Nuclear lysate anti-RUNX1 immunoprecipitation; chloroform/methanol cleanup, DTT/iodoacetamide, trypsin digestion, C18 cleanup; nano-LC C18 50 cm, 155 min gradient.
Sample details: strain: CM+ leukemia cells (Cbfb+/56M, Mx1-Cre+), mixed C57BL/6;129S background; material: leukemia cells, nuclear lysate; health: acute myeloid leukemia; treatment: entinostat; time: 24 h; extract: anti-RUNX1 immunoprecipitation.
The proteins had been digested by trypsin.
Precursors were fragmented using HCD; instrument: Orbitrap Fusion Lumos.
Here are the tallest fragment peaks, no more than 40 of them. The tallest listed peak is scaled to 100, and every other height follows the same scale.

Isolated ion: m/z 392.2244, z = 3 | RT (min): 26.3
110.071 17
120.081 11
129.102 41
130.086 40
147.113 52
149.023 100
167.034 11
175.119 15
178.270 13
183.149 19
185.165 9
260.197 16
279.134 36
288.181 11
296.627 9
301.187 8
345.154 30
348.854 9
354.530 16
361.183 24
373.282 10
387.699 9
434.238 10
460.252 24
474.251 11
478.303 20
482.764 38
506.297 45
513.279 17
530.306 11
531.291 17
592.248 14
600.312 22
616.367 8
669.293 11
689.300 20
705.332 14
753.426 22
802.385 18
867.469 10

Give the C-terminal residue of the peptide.
K, lysine.

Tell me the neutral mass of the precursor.
1173.651 Da, where the mass equals 3 times (m/z − 1.00728).

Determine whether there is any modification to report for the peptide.
Modifications to report: none.

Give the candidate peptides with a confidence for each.
  LPPNHQDLLK, confident, 99%

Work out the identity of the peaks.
{"H immonium": 110.071, "y1-H2O": 129.102, "y1-NH3": 130.086, "y1": 147.113, "a2": 183.149, "y2": 260.197, "y9 3+": 354.530, "y3": 373.282, "y7 2+": 434.238, "y8-NH3 2+": 474.251, "y8 2+": 482.764, "y9 2+": 531.291, "internal PNHQD": 592.248, "y5": 616.367, "internal PPNHQD": 689.300, "internal PNHQDL": 705.332, "y6": 753.426, "b7": 802.385, "y7": 867.469}